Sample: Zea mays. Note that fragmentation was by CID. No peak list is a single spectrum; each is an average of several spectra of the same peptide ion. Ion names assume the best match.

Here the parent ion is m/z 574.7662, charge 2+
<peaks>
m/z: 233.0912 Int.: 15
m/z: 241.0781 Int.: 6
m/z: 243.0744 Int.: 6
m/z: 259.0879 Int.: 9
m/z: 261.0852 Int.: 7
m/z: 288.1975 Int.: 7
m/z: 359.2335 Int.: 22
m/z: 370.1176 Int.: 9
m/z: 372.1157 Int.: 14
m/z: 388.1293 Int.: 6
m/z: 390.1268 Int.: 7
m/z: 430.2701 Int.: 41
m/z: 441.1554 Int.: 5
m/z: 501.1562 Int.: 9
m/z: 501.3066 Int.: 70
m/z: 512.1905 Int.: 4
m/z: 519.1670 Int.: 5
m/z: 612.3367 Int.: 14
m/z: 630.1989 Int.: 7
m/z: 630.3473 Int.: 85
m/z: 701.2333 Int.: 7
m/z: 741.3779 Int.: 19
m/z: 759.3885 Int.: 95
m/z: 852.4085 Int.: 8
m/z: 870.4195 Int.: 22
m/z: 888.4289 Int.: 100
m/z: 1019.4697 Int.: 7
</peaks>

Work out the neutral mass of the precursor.
A neutral mass of 1147.518 Da follows from (m/z − 1.00728) × 2.

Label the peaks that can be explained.
288.1975 = y2 +LR, 359.2335 = y3 +A, 430.2701 = y4 +A, 501.3066 = y5 +A, 630.3473 = y6 +E, 759.3885 = y7 +E, 888.4289 = y8 +E, 1019.4697 = y9 +M, 261.0852 = b2 +EM, 390.1268 = b3 +E, 519.1670 = b4 +E, 612.3367 = y6-H2O, 741.3779 = y7-H2O, 870.4195 = y8-H2O, 243.0744 = b2-H2O, 372.1157 = b3-H2O, 501.1562 = b4-H2O, 630.1989 = b5-H2O, 701.2333 = b6-H2O, 233.0912 = a2, 241.0781 = internal EE-H2O, 259.0879 = internal EE, 370.1176 = internal EEE-H2O, 388.1293 = internal EEE

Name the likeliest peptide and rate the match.
1) EMEEEAAALR (0.99)

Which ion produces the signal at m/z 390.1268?
The peak at m/z 390.1268 is the ion b3, which here means the first 3 residues (EME), charge 1+.

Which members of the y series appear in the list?
y2, y3, y4, y5, y6, y7, y8 and y9.